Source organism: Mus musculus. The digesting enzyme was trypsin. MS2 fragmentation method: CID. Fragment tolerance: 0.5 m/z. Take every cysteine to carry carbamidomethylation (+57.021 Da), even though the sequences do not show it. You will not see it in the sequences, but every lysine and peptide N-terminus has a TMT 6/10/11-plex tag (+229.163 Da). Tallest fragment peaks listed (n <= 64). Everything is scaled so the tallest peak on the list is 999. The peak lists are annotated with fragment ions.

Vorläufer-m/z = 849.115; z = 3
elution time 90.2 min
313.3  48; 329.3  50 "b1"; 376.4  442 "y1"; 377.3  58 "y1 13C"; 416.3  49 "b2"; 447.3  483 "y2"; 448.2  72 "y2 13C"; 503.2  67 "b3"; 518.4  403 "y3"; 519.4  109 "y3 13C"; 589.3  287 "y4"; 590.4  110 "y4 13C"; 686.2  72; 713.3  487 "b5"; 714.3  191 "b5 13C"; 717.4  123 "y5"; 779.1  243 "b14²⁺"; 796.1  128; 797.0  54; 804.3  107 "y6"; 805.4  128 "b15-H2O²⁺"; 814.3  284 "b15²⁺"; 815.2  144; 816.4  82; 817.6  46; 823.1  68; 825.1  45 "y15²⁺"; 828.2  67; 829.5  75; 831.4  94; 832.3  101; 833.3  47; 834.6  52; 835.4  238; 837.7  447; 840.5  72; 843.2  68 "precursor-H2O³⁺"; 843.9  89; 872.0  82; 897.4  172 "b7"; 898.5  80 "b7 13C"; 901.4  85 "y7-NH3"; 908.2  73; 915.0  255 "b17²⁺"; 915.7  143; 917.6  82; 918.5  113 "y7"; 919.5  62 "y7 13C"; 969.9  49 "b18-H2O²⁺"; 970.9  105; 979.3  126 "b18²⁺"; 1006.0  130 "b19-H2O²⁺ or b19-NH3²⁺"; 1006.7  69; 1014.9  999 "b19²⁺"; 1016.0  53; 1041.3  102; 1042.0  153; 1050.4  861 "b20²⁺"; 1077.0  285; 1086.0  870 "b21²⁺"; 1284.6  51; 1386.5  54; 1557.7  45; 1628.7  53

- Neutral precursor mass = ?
  Applying (m/z − 1.00728) × 3 yields 2544.323 Da.

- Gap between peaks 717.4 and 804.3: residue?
  Observed difference: 86.9. Matching residue: serine (S). Residue mass: 87.0.

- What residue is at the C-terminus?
  K, lysine.

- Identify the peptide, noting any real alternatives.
  VSSPLPSPSAMSDAANSQAAAK (almost certain)

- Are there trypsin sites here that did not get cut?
  The peptide contains none.

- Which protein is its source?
  Transcriptional repressor p66-beta (Gatad2b, Q8VHR5), residues 333 to 354.

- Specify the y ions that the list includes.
  y1, y2, y3, y4, y5, y6, y7 and y15.

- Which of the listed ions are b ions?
  b1, b2, b3, b5, b7, b14, b15, b17, b18, b19, b20 and b21.